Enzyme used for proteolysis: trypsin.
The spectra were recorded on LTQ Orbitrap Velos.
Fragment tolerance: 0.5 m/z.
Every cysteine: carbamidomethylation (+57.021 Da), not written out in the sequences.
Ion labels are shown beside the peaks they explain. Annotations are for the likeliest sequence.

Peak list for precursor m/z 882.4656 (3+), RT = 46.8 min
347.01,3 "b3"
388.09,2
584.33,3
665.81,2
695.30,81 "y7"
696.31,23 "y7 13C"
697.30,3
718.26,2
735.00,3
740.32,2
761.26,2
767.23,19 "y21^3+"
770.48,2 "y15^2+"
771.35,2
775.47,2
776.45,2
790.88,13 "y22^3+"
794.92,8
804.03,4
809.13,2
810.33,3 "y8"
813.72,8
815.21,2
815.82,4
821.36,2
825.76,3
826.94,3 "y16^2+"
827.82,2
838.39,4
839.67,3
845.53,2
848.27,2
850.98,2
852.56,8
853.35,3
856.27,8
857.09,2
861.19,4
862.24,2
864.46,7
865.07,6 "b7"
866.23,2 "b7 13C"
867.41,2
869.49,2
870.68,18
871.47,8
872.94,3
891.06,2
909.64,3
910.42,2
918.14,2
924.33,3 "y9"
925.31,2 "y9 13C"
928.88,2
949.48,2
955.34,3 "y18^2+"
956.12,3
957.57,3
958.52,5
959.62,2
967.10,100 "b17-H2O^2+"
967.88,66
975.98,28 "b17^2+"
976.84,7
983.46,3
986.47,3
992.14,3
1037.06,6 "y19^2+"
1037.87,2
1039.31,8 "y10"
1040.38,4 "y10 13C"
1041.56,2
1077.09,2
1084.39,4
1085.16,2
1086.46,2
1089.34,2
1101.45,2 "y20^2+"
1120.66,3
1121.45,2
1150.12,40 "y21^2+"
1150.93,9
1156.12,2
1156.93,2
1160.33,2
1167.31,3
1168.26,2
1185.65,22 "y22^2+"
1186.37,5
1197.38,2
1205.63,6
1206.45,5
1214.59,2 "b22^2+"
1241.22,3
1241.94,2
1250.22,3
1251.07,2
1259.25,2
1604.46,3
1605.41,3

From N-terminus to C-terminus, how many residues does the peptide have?
The peptide has 24 residues.

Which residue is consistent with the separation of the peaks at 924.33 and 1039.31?
Difference 114.98, in line with aspartate (D) (residue mass 115.03).

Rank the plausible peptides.
QFAPEYEKIASTLKDNDPPIAVAK (near certain, 99%)

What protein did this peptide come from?
Protein disulfide-isomerase A4 (Pdia4, P08003), residues 89 to 112.